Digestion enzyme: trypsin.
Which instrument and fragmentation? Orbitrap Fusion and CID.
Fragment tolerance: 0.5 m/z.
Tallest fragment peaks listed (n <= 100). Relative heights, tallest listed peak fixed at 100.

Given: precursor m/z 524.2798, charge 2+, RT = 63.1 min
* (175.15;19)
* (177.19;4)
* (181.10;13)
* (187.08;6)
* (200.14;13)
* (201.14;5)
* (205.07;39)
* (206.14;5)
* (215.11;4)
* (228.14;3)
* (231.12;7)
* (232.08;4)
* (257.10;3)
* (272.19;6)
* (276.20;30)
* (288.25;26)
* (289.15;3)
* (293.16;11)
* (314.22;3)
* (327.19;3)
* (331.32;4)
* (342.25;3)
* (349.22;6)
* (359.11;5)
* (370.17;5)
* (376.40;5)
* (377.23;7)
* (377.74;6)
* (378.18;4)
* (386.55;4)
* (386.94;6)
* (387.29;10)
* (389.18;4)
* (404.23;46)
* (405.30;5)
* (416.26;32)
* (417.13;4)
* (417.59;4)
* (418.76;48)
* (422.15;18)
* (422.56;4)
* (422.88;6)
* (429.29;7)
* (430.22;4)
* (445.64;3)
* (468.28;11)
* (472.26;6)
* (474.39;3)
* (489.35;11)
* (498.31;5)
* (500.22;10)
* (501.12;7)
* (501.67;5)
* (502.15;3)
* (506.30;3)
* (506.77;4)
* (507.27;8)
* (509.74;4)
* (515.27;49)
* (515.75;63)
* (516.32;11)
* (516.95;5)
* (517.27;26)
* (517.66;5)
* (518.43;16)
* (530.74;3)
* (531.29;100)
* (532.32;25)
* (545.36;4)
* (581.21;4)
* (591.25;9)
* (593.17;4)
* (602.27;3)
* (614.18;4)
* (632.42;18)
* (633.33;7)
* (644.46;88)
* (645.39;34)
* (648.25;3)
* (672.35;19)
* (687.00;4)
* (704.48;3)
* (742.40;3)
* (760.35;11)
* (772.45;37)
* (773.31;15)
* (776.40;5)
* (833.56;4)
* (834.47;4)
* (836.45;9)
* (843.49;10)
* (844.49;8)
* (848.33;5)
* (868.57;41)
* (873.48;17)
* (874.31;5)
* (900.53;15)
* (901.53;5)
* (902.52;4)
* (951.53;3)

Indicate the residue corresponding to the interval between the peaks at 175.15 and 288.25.
A residue mass of 113.08, that of leucine or isoleucine (L/I), matches the observed gap of 113.10.

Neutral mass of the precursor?
M = (m/z − 1.00728) × 2 = 1046.545 Da.

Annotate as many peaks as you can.
y1 at 175.15; a2 at 177.19; b2-H2O at 187.08; b2 at 205.07; b3 at 276.20; y2 at 288.25; b4 at 404.23; b4 isotope at 405.30; y3 at 416.26; y3 isotope at 417.13; a5 at 489.35; b5-NH3 at 500.22; prec-H2O++ at 515.27; b5 at 517.27; y4 at 531.29; y4 isotope at 532.32; b6 at 632.42; b6 isotope at 633.33; y5 at 644.46; y5 isotope at 645.39; b7-H2O at 742.40; b7 at 760.35; y6 at 772.45; y6 isotope at 773.31; y7 at 843.49; b8 at 873.48; b8 isotope at 874.31; y8 at 900.53; y8 isotope at 901.53

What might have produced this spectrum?
FGAQLDQIR 0.99

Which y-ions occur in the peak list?
y1, y2, y3, y4, y5, y6, y7 and y8.

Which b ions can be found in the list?
b2, b3, b4, b5, b6, b7 and b8.

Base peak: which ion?
The peak at m/z 531.29 comes from y4, that is, the last 4 residues (DQIR), charge 1+.

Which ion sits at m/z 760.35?
m/z 760.35 corresponds to b7, i.e. the first 7 residues (FGAQLDQ), charge 1+.